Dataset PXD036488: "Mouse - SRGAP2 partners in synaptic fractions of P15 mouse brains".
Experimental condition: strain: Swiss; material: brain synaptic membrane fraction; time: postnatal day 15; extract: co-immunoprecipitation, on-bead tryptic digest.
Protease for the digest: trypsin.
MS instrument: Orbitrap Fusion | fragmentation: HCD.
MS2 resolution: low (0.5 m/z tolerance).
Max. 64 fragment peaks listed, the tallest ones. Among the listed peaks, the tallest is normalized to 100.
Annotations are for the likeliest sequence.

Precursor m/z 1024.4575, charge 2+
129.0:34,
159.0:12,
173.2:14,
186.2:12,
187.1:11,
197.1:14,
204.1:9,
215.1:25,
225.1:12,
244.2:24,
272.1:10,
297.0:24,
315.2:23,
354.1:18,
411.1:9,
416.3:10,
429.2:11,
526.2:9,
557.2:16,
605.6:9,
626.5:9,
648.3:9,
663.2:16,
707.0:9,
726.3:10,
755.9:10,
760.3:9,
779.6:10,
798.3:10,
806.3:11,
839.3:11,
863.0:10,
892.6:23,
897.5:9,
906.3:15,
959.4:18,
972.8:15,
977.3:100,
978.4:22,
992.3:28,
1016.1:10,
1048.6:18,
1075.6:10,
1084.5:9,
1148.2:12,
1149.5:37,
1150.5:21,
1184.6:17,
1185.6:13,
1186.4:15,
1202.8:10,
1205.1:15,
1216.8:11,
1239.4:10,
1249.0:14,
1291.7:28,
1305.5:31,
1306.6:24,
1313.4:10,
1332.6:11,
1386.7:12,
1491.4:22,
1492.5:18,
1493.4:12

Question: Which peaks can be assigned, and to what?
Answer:
648.3: y5
906.3: y7
977.3: y8
1149.5: y10
1305.5: y12
429.2: b4
557.2: b5
129.0: y1-H2O
760.3: y6-NH3
959.4: y8-H2O
225.1: b2-H2O
354.1: b3-H2O
411.1: b4-H2O
726.3: b6-NH3
215.1: a2
159.0: immonium W
978.4: y8 isotope
1150.5: y10 isotope
1306.6: y12 isotope

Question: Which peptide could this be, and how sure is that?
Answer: EIEGQWGVTAAEEEEENK (confident, 99%)

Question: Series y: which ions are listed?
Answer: y5, y7, y8, y10 and y12.